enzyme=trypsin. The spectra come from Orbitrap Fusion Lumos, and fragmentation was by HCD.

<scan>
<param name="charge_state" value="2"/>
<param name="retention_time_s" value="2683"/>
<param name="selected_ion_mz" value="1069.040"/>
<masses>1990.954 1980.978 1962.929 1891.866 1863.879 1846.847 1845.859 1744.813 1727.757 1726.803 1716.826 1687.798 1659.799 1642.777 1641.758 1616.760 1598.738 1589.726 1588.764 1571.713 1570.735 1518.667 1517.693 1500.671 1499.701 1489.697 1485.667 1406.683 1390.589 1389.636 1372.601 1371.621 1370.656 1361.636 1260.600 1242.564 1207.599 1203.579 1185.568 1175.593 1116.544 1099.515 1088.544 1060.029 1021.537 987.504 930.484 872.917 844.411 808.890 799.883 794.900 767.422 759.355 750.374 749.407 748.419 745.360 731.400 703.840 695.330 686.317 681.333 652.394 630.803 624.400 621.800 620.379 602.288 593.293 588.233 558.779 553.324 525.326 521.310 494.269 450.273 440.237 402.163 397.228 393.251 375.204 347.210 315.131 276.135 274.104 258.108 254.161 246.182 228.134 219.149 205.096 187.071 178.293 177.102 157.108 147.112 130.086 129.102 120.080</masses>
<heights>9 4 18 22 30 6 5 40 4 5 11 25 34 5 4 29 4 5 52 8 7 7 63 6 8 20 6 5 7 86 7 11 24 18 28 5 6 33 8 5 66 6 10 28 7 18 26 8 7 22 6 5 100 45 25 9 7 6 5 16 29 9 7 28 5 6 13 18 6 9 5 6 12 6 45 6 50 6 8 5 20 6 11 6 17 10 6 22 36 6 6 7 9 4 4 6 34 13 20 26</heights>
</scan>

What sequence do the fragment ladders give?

Precursor (2+) at m/z 1069.040: neutral mass 2136.065 Da.

Here is the y series, read from the C-terminus and starting from water plus a proton (19.018):
y1 147.112: +128.094 = K
y2 246.182: +99.070 = V
y3 393.251: +147.069 = F
y4 450.273: +57.022 = G
y5 521.310: +71.037 = A
y6 620.379: +99.069 = V
y? 1021.537: +401.158 = a gap, not read here
y? 1207.599: +186.062 = a gap that may be W, or A + D, or E + G (this step gives no order)
y? 1370.656: +163.057 = Y
y? 1485.667: +115.011 = D
Between the last y ion and the whole peptide (MH+): 651.41 = a gap, not read here

Take a proton (1.007) as the start and read the b series from the N-terminus:
b2 254.161: +253.154 = a gap that may be P + R (this step gives no order)
b3 440.237: +186.076 = W
b4 553.324: +113.087 = L/I
b5 652.394: +99.070 = V
b6 767.422: +115.028 = D
b7 930.484: +163.062 = Y
b8 987.504: +57.020 = G
b9 1116.544: +129.040 = E
b10 1203.579: +87.035 = S
b11 1260.600: +57.021 = G
b12 1389.636: +129.036 = E
b13 1517.693: +128.057 = Q
b14 1616.760: +99.067 = V
b15 1687.798: +71.038 = A
b16 1744.813: +57.015 = G
b17 1891.866: +147.053 = F
b18 1990.954: +99.088 = V
Remainder from the last b ion to MH+ minus water: 128.11 = K

What the steps support is [253.154]WLVDYGESGEQVAGFVK; they leave the rest open. L = Leu or Ile.

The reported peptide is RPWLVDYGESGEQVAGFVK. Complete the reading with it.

RP accounts for the 253.154 gap (calc. 253.154).
Its calculated mass is 2136.064 Da, and the precursor gives 2136.065.

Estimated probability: 99%
Fragment ions:
- 120.080: imm F
- 129.102: y1-H2O
- 130.086: y1-NH3
- 147.112: y1
- 177.102: internal GF-CO
- 187.071: internal GE
- 205.096: internal GF
- 228.134: internal QV
- 246.182: y2
- 254.161: b2
- 258.108: internal EQ
- 274.104: internal GES
- 276.135: internal AGF
- 315.131: internal GEQ
- 375.204: internal VAGF
- 393.251: y3
- 402.163: internal SGEQ
- 440.237: b3
- 450.273: y4
- 521.310: y5
- 525.326: a4
- 553.324: b4
- 558.779: b9 2+
- 593.293: b10-H2O 2+
- 602.288: b10 2+
- 620.379: y6
- 621.800: b11-H2O 2+
- 624.400: a5
- 630.803: b11 2+
- 652.394: b5
- 686.317: b12-H2O 2+
- 695.330: b12 2+
- 731.400: y7-NH3
- 749.407: b6-H2O
- 759.355: b13 2+
- 767.422: b6
- 799.883: b14-H2O 2+
- 808.890: b14 2+
- 844.411: b15 2+
- 872.917: b16 2+
- 930.484: b7
- 987.504: b8
- 1021.537: y10
- 1060.029: p-H2O 2+
- 1099.515: b9-NH3
- 1116.544: b9
- 1185.568: b10-H2O
- 1203.579: b10
- 1207.599: y12
- 1260.600: b11
- 1370.656: y13
- 1371.621: b12-H2O
- 1372.601: b12-NH3
- 1389.636: b12
- 1485.667: y14
- 1489.697: a13
- 1499.701: b13-H2O
- 1500.671: b13-NH3
- 1517.693: b13
- 1598.738: b14-H2O
- 1616.760: b14
- 1687.798: b15
- 1716.826: a16
- 1726.803: b16-H2O
- 1744.813: b16
- 1891.866: b17
- 1962.929: y18-H2O
- 1980.978: y18
- 1990.954: b18